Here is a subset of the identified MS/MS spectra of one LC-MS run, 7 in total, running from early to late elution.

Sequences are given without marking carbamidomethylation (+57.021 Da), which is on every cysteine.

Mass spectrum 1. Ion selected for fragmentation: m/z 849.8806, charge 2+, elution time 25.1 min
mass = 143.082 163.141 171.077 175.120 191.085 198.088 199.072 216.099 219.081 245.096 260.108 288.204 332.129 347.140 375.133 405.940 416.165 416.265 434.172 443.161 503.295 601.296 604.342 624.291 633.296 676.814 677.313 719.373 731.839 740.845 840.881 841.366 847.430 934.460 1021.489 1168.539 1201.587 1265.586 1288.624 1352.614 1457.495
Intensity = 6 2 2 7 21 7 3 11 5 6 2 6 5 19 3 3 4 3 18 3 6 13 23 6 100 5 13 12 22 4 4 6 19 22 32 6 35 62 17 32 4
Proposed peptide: SMQSPM[+15.9949]SSQDTSQLR
Confidence: secure, 99%
Modifications: oxidation on M6
From protein: von Willebrand factor A domain-containing protein 5A (VWA5A, O00534)
Observed mass: 1697.747 Da
Assigned peaks:
m/z 175.120: y1
m/z 191.085: a2
m/z 198.088: internal QS-H2O
m/z 216.099: internal QS
m/z 219.081: b2
m/z 245.096: internal PM[+15.9949]
m/z 260.108: internal MQ
m/z 288.204: y2
m/z 332.129: internal SPM[+15.9949]
m/z 347.140: b3
m/z 416.165: b4-H2O
m/z 416.265: y3
m/z 434.172: b4
m/z 503.295: y4
m/z 601.296: y11-CH4SO++
m/z 604.342: y5
m/z 624.291: y11-H2O++
m/z 633.296: y11++
m/z 676.814: y12++
m/z 719.373: y6
m/z 731.839: y13-H2O++
m/z 740.845: y13++
m/z 840.881: parent-H2O++
m/z 841.366: parent-NH3++
m/z 847.430: y7
m/z 934.460: y8
m/z 1021.489: y9
m/z 1168.539: y10
m/z 1201.587: y11-CH4SO
m/z 1265.586: y11
m/z 1288.624: y12-CH4SO
m/z 1352.614: y12

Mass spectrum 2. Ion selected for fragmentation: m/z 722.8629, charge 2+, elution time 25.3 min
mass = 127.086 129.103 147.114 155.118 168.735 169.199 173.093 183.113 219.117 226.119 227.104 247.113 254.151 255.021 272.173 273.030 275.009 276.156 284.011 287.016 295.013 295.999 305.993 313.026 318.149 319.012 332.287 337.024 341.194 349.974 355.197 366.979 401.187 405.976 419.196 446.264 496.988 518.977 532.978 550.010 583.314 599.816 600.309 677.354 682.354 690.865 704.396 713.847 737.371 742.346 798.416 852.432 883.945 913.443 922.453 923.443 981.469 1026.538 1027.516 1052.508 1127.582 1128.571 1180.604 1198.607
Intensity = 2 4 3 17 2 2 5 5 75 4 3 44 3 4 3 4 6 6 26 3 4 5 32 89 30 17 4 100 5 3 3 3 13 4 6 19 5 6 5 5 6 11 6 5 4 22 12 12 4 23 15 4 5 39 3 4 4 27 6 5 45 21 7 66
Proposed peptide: M[+15.9949]VATIDSQHGIEK
Confidence: secure, 99%
Modifications: oxidation on M1
From protein: von Willebrand factor A domain-containing protein 5A (VWA5A, O00534)
Observed mass: 1443.711 Da
Assigned peaks:
m/z 129.103: y1-H2O
m/z 147.114: y1
m/z 173.093: internal AT
m/z 183.113: b2-CH4SO
m/z 219.117: a2
m/z 247.113: b2
m/z 254.151: b3-CH4SO
m/z 276.156: y2
m/z 318.149: b3
m/z 401.187: b4-H2O
m/z 419.196: b4
m/z 446.264: y4
m/z 583.314: y5
m/z 599.816: y11++
m/z 690.865: parent-CH4SO++
m/z 713.847: parent-H2O++
m/z 798.416: y7
m/z 913.443: y8
m/z 981.469: b9-H2O
m/z 1026.538: y9
m/z 1127.582: y10
m/z 1180.604: y11-H2O
m/z 1198.607: y11

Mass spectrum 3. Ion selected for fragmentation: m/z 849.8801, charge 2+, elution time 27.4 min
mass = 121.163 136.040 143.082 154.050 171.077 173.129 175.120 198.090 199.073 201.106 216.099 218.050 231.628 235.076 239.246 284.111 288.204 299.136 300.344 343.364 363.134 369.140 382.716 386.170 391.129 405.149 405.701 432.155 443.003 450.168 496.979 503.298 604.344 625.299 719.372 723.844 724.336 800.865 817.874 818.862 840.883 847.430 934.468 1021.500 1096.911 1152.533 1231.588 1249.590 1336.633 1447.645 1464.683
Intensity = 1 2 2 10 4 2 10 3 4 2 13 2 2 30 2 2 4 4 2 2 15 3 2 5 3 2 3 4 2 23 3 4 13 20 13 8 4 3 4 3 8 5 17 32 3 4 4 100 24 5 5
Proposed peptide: SM[+15.9949]QSPMSSQDTSQLR
Confidence: secure, 99%
Modifications: oxidation on M2
From protein: von Willebrand factor A domain-containing protein 5A (VWA5A, O00534)
Observed mass: 1697.746 Da
Assigned peaks:
m/z 171.077: b2-CH4SO
m/z 175.120: y1
m/z 198.090: internal QS-H2O
m/z 216.099: internal QS
m/z 235.076: b2
m/z 288.204: y2
m/z 299.136: b3-CH4SO
m/z 363.134: b3
m/z 386.170: b4-CH4SO
m/z 432.155: b4-H2O
m/z 450.168: b4
m/z 503.298: y4
m/z 604.344: y5
m/z 625.299: y11++
m/z 719.372: y6
m/z 723.844: y13-H2O++
m/z 724.336: y13-NH3++
m/z 817.874: parent-CH4SO++
m/z 847.430: y7
m/z 934.468: y8
m/z 1021.500: y9
m/z 1152.533: y10
m/z 1231.588: y11-H2O
m/z 1249.590: y11
m/z 1336.633: y12
m/z 1447.645: y13-NH3
m/z 1464.683: y13

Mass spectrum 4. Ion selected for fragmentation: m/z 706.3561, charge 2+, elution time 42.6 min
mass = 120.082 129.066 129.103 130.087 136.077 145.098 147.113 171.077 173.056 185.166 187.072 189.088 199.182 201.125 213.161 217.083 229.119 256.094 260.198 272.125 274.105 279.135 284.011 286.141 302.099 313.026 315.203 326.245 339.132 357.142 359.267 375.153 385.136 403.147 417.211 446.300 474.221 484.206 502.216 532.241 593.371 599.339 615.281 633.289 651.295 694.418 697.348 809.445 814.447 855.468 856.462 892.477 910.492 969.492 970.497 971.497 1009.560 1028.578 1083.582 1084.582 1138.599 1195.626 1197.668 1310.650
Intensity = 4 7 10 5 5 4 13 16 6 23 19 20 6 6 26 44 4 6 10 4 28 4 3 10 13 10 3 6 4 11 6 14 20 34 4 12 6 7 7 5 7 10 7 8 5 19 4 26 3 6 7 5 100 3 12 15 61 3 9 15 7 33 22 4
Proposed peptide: TDGEVTDTFSVIK
Confidence: secure, 99%
Modifications: none
From protein: von Willebrand factor A domain-containing protein 5A (VWA5A, O00534)
Observed mass: 1410.698 Da
Assigned peaks:
m/z 120.082: immonium F
m/z 129.103: y1-H2O
m/z 130.087: y1-NH3
m/z 147.113: y1
m/z 173.056: internal DG
m/z 185.166: internal VI-CO
m/z 187.072: internal GE
m/z 189.088: a2
m/z 201.125: internal VT
m/z 213.161: internal VI
m/z 217.083: b2
m/z 229.119: internal EV
m/z 256.094: b3-H2O
m/z 260.198: y2
m/z 274.105: b3
m/z 286.141: internal GEV
m/z 302.099: internal DGE
m/z 359.267: y3
m/z 375.153: a4
m/z 385.136: b4-H2O
m/z 403.147: b4
m/z 446.300: y4
m/z 474.221: a5
m/z 484.206: b5-H2O
m/z 502.216: b5
m/z 593.371: y5
m/z 694.418: y6
m/z 697.348: parent-H2O++
m/z 809.445: y7
m/z 892.477: y8-H2O
m/z 910.492: y8
m/z 1009.560: y9
m/z 1138.599: y10
m/z 1195.626: y11
m/z 1310.650: y12

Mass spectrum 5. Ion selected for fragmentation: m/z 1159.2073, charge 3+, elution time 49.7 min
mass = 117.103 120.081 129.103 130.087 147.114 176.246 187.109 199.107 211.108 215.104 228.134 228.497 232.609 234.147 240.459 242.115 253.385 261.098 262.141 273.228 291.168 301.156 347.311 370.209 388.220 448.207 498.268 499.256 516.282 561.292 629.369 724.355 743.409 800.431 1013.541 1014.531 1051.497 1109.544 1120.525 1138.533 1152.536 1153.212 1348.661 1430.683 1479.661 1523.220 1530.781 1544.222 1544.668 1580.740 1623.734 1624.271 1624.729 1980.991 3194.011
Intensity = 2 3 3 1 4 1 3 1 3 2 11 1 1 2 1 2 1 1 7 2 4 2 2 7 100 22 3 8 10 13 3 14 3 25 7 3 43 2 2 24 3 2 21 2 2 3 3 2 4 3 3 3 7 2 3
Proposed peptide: [+42.0106]-SMVATIDSQHGIEKVQSNCPLSPTEYLGEDK
Confidence: probable, 85%
Alternative assignments: SMVATIDSQHGIEK[+42.0106]VQSNCPLSPTEYLGEDK [outside chance, 5%]
Too few site-determining ions to place the modification firmly.
Modifications: acetylation on the N-terminus
From protein: von Willebrand factor A domain-containing protein 5A (VWA5A, O00534)
Observed mass: 3474.600 Da
Assigned peaks, taking the likeliest candidate:
m/z 129.103: y1-H2O
m/z 130.087: y1-NH3
m/z 147.114: y1
m/z 262.141: y2
m/z 448.207: y4
m/z 561.292: y5
m/z 724.355: y6
m/z 1051.497: y9
m/z 1120.525: y10-H2O
m/z 1138.533: y10
m/z 1153.212: parent-H2O+++
m/z 1348.661: y12
m/z 1523.220: y27++

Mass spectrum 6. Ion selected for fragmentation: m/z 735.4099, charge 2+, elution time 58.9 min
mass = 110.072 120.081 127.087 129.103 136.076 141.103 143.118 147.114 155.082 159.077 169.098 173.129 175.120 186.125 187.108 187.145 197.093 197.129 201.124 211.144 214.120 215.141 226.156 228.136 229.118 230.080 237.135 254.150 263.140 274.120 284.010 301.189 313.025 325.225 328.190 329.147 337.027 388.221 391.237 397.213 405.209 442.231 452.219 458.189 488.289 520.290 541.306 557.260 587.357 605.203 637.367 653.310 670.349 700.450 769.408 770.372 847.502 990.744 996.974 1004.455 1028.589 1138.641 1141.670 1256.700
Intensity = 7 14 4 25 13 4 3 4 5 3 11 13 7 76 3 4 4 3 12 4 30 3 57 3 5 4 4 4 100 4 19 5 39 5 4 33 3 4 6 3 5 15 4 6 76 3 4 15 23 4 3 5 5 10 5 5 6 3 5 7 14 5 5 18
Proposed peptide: NVDLNDVLVPKPF
Confidence: secure, 99%
Modifications: none
From protein: Ribosomal biogenesis protein LAS1L (LAS1L, Q9Y4W2)
Observed mass: 1468.805 Da
Assigned peaks:
m/z 120.081: immonium F
m/z 186.125: a2
m/z 197.093: b2-NH3
m/z 197.129: internal VP
m/z 201.124: internal DL-CO
m/z 214.120: b2
m/z 226.156: internal PK
m/z 228.136: internal LN
m/z 229.118: internal DL
m/z 230.080: internal ND
m/z 263.140: y2
m/z 325.225: internal VPK
m/z 328.190: internal VDL
m/z 329.147: b3
m/z 391.237: y3
m/z 442.231: b4
m/z 458.189: internal DLND
m/z 488.289: y4
m/z 587.357: y5
m/z 700.450: y6
m/z 770.372: b7
m/z 1028.589: y9
m/z 1141.670: y10
m/z 1256.700: y11

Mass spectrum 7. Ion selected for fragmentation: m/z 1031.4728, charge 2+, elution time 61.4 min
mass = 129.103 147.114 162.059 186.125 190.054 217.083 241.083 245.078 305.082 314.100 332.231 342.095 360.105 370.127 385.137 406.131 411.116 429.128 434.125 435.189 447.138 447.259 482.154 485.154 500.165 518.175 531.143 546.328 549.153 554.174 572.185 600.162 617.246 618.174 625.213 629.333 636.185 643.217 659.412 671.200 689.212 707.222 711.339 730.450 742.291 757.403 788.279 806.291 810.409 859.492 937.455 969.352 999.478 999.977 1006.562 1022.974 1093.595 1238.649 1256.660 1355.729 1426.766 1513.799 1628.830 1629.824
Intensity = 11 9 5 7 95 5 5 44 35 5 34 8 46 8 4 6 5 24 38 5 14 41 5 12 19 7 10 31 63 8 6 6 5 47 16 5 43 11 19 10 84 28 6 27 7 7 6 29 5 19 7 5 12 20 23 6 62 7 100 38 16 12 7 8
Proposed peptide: [+42.0106]-M[+15.9949]DEDSAVYSFEALVDGKK
Confidence: secure, 99%
Modifications: acetylation on the N-terminus and oxidation on M1
From protein: von Willebrand factor A domain-containing protein 5A (VWA5A, O00534)
Observed mass: 2060.931 Da
Assigned peaks:
m/z 129.103: y1-H2O
m/z 147.114: y1
m/z 162.059: a1
m/z 186.125: internal GK
m/z 190.054: b1
m/z 217.083: internal DE-CO
m/z 241.083: b2-CH4SO
m/z 245.078: internal DE
m/z 305.082: b2
m/z 332.231: y3
m/z 342.095: internal DED-H2O
m/z 360.105: internal DED
m/z 370.127: b3-CH4SO
m/z 406.131: a3
m/z 434.125: b3
m/z 435.189: internal SFEA
m/z 447.138: internal DEDS
m/z 447.259: y4
m/z 485.154: b4-CH4SO
m/z 531.143: b4-H2O
m/z 546.328: y5
m/z 549.153: b4
m/z 572.185: b5-CH4SO
m/z 618.174: b5-H2O
m/z 636.185: b5
m/z 659.412: y6
m/z 689.212: b6-H2O
m/z 707.222: b6
m/z 730.450: y7
m/z 742.291: b7-CH4SO
m/z 757.403: y14++
m/z 788.279: b7-H2O
m/z 806.291: b7
m/z 859.492: y8
m/z 969.352: b8
m/z 999.478: parent-CH4SO++
m/z 999.977: parent-CH4SO++ isotope
m/z 1006.562: y9
m/z 1093.595: y10
m/z 1238.649: y11-H2O
m/z 1256.660: y11
m/z 1355.729: y12
m/z 1426.766: y13
m/z 1513.799: y14
m/z 1628.830: y15
m/z 1629.824: y15 isotope

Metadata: Source organism: Homo sapiens. The technique used to fragment the peptides was HCD.